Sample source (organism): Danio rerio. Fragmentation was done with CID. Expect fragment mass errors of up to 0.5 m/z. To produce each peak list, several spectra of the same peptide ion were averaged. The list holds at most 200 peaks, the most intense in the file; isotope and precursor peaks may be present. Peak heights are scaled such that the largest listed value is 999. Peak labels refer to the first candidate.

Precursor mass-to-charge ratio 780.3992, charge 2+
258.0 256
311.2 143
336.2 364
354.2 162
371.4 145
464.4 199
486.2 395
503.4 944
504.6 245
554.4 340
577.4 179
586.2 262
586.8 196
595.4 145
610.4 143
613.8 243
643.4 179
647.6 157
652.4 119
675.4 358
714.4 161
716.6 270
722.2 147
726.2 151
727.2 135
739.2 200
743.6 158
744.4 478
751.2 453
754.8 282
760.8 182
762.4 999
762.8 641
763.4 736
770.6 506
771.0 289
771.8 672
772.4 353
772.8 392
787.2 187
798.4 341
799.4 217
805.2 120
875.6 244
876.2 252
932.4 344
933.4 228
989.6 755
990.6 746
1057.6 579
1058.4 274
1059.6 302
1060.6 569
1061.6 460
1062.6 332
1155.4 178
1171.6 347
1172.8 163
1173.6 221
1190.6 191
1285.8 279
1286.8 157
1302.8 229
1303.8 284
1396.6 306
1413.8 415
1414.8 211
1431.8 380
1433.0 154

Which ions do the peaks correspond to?
- y_7, 762.4
- y_4, 503.4
- y_10, 989.6
- precursor-H2O++, 771.8
- b_11, 1057.6
- y_11, 1060.6
- y_11 isotope, 1061.6
- b_14, 1413.8
- y_14, 1431.8
- y_6, 675.4
- b_12, 1171.6
- y_9, 932.4
- b_8, 798.4
- b_5-NH3, 554.4
- b_11 isotope, 1058.4
- y_14++, 716.6
- y_8, 875.6
- y_13, 1302.8
- y_9 isotope, 933.4
- b_8 isotope, 799.4
- b_14 isotope, 1414.8
- b_3-NH3, 354.2
- y_14 isotope, 1433.0
- y_12++, 595.4
- b_3, 371.4
- b_6-H2O, 610.4

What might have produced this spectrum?
KELEAGGLSGDNLEK
Probability correct: 0.99
Other possibilities: nothing close

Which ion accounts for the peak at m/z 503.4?
The m/z 503.4 peak is y_4, meaning the last 4 residues (NLEK), charge 1+.

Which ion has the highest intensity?
Ion y_7 is the peak at m/z 762.4: the last 7 residues (SGDNLEK), charge 1+.

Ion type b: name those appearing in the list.
b3, b8, b11, b12 and b14.

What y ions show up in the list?
y4, y6, y7, y8, y9, y10, y11, y12, y13 and y14.